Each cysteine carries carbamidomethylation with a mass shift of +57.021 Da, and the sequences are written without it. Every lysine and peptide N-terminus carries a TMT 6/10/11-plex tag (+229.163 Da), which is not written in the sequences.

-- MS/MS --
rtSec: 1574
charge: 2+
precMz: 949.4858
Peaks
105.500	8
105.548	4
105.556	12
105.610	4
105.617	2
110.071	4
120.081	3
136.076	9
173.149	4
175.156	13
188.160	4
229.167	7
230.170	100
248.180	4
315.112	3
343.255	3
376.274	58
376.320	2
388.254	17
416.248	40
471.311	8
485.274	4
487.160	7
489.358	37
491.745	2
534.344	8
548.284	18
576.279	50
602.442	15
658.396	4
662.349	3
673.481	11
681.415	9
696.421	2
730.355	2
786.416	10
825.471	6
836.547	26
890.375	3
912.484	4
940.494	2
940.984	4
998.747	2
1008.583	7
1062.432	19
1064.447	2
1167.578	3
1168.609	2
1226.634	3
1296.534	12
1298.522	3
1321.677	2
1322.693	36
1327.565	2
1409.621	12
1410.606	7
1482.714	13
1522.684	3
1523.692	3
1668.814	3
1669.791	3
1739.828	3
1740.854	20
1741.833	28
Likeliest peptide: WCPGCGDYAILK (confidence 99%)
Formula: C80[13C]8H134N18[15N]2O22S2
Theoretical neutral mass: 1896.9632 Da
Matched intensity: 71%
Backbone bonds with an ion: 9 of 11
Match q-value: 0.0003
Measured neutral mass: 1896.957 Da
Peak annotations:
230.170,tag ion
376.274,y1
576.279,b2
416.248,b1
489.358,y2
1322.693,y10
836.547,y5
1062.432,b7
548.284,a2
388.254,a1
602.442,y3
1482.714,y11
1296.534,b9
1409.621,b10
673.481,y4
136.076,imm Y
1008.583,y7
487.160,internal PGCGD
940.984,prec-NH3++
890.375,b5
1523.692,b11 isotope
1522.684,b11
315.112,internal CPG
730.355,b4
940.494,prec-H2O++
1168.609,y8

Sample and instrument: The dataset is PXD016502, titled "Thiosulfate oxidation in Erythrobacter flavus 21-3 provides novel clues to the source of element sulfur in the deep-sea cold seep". The sample was obtained from Qipengyuania flava. Sample details: strain: 21-3; genome: CP032228; material: cells; genotype: wild type; medium: 2216E marine broth in artificial seawater. The proteins underwent trypsin digestion. Fragmentation was carried out by HCD, with Q Exactive Plus as the instrument.